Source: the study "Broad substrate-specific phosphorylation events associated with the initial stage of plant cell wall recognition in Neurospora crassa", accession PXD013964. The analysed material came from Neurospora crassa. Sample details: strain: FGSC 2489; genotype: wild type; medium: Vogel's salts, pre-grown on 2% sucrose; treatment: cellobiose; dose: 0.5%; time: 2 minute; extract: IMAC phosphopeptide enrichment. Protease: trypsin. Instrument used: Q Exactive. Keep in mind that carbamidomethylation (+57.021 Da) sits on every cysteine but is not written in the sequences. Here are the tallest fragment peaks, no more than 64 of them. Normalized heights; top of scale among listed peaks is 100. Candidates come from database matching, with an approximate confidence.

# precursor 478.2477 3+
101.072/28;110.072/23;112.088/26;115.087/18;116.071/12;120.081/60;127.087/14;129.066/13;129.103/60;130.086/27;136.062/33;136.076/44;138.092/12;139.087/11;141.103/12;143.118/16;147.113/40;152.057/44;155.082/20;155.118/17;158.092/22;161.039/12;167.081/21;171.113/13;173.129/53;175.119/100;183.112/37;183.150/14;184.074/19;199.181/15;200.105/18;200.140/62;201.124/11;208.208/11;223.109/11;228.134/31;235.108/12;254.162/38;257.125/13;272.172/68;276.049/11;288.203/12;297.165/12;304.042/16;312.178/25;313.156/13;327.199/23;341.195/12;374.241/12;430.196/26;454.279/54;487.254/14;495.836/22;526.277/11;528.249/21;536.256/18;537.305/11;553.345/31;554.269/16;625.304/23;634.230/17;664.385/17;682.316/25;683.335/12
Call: NLVAQGAQVLS(+79.97)PR (confidence 0.99)
Modifications: phosphorylation on S11
Chemical formula: C58H102N19O21P
Monoisotopic mass: 1431.7235 Da
Precursor mass error: -1.6 ppm
Intensity explained: 32%
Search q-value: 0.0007
Taxon: Neurospora crassa
Observed mass: 1431.721 Da
Fragment annotation: y1 +R = 175.12 | y2 +P = 272.17 | b2 +NL = 228.13 | b3 +V = 327.20 | y1-NH3 = 158.09 | y2-H2O = 254.16 | y3-H3PO4 = 341.20 | y4-H3PO4 = 454.28 | y5-H3PO4 = 553.35 | a2 = 200.14 | internal AQG = 257.13 | imm Q = 101.07 | imm R-NH3 = 112.09